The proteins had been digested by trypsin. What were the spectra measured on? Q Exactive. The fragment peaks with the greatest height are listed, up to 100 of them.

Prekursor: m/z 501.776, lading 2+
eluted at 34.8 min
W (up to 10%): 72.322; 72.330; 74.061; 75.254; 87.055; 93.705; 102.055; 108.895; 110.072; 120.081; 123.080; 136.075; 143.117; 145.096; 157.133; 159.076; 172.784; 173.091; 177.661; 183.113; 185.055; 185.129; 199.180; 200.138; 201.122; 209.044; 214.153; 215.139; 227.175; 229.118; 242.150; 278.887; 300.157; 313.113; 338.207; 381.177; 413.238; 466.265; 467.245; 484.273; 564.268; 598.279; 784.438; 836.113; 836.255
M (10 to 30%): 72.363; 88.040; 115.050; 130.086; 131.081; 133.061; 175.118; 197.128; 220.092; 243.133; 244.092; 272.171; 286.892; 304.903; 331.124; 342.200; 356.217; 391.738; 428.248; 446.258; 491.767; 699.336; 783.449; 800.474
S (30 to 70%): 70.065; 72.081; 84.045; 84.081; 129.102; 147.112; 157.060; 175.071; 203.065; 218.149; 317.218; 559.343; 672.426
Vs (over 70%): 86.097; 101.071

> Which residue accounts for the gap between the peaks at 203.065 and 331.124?
With a residue mass of 128.059, glutamine (Q) matches the gap of 128.059.

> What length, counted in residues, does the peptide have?
It has 9 residues.

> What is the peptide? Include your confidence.
SDQLLEVAK, very strong

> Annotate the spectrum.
{"86.097": "L/I immonium", "101.071": "Q immonium", "218.149": "y2", "129.102": "y1-H2O", "147.112": "y1", "72.081": "V immonium", "203.065": "b2", "559.343": "y5", "175.071": "a2", "84.045": "E-H2O immonium", "317.218": "y3", "672.426": "y6", "84.081": "K-NH3 immonium", "130.086": "y1-NH3", "243.133": "internal LE", "331.124": "b3", "446.258": "y4", "391.738": "y7-H2O^2", "244.092": "internal DQ", "356.217": "internal LLE", "428.248": "y4-H2O", "342.200": "internal LEV", "88.040": "D immonium", "227.175": "internal LL", "199.180": "internal LL-CO", "102.055": "E immonium", "214.153": "internal QL-CO", "201.122": "y2-NH3", "338.207": "internal LLE-H2O", "215.139": "internal LE-CO", "242.150": "internal QL", "484.273": "internal QLLE", "313.113": "b3-H2O", "413.238": "internal LEVA", "185.055": "b2-H2O", "200.138": "y2-H2O", "229.118": "internal EV"}

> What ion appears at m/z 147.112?
The peak at m/z 147.112 belongs to y1, i.e. the last residue (K), charge 1+.

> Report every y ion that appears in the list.
y1, y2, y3, y4, y5 and y6.

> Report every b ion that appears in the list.
b2 and b3.